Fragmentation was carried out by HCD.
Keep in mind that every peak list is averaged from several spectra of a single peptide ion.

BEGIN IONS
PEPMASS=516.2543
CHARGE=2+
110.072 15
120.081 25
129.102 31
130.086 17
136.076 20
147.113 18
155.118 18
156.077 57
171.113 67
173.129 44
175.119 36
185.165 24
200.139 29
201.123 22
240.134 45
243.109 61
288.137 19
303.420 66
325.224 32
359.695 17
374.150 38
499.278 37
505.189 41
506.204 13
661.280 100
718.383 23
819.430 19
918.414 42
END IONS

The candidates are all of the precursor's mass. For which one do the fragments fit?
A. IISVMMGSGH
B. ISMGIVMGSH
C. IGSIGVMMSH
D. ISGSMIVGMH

It is C, IGSIGVMMSH. How many b and y ions match? 3 for A, 4 for B, 7 for C and 3 for D.

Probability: 99%
Explained peaks: imm H (110.07), y1+ (156.08), b2+ (171.11), internal SI-CO (173.13), internal SI (201.12), b3-H2O+ (240.13), y2+ (243.11), internal GVM (288.14), y3+ (374.15), y4+ (505.19), y6+ (661.28), y9+ (918.41)